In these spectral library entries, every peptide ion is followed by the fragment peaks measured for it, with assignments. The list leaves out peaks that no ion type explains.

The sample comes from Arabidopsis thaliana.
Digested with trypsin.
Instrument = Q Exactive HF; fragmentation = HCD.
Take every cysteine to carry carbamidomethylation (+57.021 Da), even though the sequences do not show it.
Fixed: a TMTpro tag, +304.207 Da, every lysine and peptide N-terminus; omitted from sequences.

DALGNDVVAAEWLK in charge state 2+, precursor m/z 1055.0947
159.092 15 immonium W
272.123 3 internal AAE
287.098 5 internal GND
305.214 25 intact tag
387.166 3 internal AEW
400.182 3 internal LGND
420.240 77 b1
451.319 100 y1
458.202 3 internal AAEW
463.283 9 a2
491.278 51 b2
564.403 45 y2
576.367 12 a3
604.362 42 b3
661.383 16 b4
747.429 4 a5
750.481 42 y3
775.425 15 b5
861.516 4 y4-H2O
873.426 3 b6-NH3
879.524 20 y4
890.452 85 b6
950.560 23 y5
961.526 8 a7
989.520 49 b7
1021.598 26 y6
1060.593 4 a8
1071.563 3 b8-NH3
1088.588 41 b8
1120.666 12 y7
1159.625 27 b9
1219.735 7 y8
1230.662 15 b10
1359.704 19 b11
1505.829 4 y11
1545.787 4 b12
Match probability: 0.99

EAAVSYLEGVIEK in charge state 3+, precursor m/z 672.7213
102.055 3 immonium E
136.076 100 immonium Y
187.071 4 internal EG
215.139 4 internal LE-CO
223.108 3 internal SY-CO
243.134 11 internal LE
249.160 4 internal YL-CO
251.103 3 internal SY
277.154 3 internal YL
286.139 2 internal EGV
300.155 6 internal LEG
305.214 6 intact tag
434.257 6 b1
451.319 34 y1
505.294 11 b2
548.335 2 a3
562.352 6 y2-H2O
576.331 31 b3
580.362 37 y2
647.402 2 a4
675.398 26 b4
693.445 27 y3
744.420 43 b5-H2O
762.430 34 b5
792.513 2 y4
849.535 7 y5
897.497 4 a6
907.483 16 b6-H2O
925.493 20 b6
978.576 2 y6
1038.578 4 b7
1224.640 4 b9
Match probability: 0.99